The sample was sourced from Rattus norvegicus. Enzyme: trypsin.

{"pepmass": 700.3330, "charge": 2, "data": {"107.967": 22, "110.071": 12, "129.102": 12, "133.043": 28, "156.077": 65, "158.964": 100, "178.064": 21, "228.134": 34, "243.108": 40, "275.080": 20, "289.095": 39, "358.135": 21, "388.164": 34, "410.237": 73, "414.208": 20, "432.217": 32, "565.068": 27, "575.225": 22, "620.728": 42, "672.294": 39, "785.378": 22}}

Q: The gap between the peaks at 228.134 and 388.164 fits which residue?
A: With a residue mass of 160.031, cysteine (C) with carbamidomethylation matches the gap of 160.030.

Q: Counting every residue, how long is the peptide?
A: It has 13 residues.

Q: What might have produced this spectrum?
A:
1) LNC(cam)QVIGASVDSH (confidence 99%)

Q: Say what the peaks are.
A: 156.077 = y1, 243.108 = y2, 358.135 = y3, 672.294 = y7, 785.378 = y8, 228.134 = b2, 388.164 = b3, 110.071 = imm(H), 133.043 = imm(C(cam))

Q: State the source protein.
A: Peroxiredoxin-1 (Prdx1, Q63716), residues 69 to 81 (not unique: other genes encoding it, 1).